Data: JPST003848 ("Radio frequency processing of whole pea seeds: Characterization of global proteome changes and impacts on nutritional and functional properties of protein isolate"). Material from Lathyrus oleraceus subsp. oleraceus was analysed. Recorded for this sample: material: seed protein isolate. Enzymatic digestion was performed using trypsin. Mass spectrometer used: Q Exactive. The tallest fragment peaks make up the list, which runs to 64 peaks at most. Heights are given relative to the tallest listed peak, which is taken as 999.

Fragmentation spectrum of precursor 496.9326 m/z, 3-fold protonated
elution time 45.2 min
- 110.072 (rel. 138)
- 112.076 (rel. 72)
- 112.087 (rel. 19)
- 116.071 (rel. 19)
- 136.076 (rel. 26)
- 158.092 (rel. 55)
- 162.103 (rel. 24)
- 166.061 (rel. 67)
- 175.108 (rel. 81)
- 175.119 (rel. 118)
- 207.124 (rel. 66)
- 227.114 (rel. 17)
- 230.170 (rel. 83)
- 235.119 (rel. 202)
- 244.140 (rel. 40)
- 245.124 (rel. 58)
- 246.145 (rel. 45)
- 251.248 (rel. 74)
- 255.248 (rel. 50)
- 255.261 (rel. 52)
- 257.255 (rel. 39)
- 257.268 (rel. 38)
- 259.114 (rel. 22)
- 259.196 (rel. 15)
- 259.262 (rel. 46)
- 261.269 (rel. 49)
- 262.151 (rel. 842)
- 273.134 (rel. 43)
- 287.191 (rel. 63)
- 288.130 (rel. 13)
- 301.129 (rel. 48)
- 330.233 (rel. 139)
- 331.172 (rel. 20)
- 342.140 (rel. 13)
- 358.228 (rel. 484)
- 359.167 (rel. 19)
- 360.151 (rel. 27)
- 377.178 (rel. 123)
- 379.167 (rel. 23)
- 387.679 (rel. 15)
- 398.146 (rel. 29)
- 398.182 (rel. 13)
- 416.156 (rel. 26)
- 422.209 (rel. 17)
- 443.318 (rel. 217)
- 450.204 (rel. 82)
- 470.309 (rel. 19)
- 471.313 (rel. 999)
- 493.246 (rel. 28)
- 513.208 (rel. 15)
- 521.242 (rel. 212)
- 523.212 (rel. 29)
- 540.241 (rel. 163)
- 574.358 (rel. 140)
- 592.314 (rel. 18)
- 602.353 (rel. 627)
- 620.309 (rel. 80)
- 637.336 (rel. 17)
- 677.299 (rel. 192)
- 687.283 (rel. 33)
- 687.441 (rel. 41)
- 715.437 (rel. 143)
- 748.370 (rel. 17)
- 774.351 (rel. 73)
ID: [TMT6plex]-GALMLPHYN[Deamidated]SR
ID confidence: 99%
Mods: a TMT 6/10/11-plex tag on the N-terminus and deamidation on N9; Formula: C63[13C]4H106N17[15N]O18S; Precursor mass error: +0.1 ppm; Intensity explained: 80%; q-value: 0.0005; Order taken from the database: none
Fragment assignments: 110.07 = Imm-H, 112.09 = Imm-R-NH3, 136.08 = Imm-Y, 158.09 = y1-NH3, 175.12 = y1, 207.12 = int PH-CO, 230.17 = tag ion, 235.12 = int PH, 244.14 = y2-H2O, 245.12 = y2-NH3, 259.20 = a1, 262.15 = y2, 273.13 = int HY-CO, 287.19 = b1, 301.13 = int HY, 330.23 = a2, 358.23 = b2, 359.17 = y3-H2O, 360.15 = y3-NH3, 377.18 = y3, 379.17 = y6-NH3++, 387.68 = y6++, 398.18 = int PHY, 416.16 = int HYN[Deamidated], 443.32 = a3, 471.31 = b3, 513.21 = int PHYN[Deamidated], 523.21 = y4-NH3, 540.24 = y4, 574.36 = a4, 602.35 = b4, 677.30 = y5, 687.44 = a5, 715.44 = b5, 774.35 = y6